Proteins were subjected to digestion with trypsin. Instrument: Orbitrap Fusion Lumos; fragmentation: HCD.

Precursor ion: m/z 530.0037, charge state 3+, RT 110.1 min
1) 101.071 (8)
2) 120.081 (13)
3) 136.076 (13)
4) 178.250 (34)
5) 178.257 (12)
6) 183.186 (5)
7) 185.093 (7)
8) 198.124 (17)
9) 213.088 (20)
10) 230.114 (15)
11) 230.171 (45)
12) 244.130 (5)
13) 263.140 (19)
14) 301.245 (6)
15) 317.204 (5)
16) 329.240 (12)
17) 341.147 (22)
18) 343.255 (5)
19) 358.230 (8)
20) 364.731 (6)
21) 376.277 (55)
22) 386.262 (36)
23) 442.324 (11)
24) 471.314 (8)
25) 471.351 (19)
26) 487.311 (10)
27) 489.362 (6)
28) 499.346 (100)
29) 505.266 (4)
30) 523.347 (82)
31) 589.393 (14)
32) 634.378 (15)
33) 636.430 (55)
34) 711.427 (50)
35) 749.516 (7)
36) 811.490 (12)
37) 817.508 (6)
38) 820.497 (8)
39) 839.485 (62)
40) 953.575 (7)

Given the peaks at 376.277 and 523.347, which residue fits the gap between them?
The gap comes to 147.070. The residue that fits is phenylalanine (F), residue mass 147.068.

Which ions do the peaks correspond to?
376.277,y1
523.347,y2
636.430,y3
749.516,y4
329.240,b1
386.262,b2
499.346,b3
711.427,b5
839.485,b6
301.245,a1
471.351,a3
811.490,a6
185.093,internal-PD-CO
213.088,internal-PD
341.147,internal-PDQ
101.071,imm Q
120.081,imm F
230.171,cleaved tag

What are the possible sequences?
(+229.16)-VGIPDQILFK(+229.16), 99%

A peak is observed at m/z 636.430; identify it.
The ion observed at m/z 636.430 is y3. It represents the last 3 residues (LFK), charge 1+.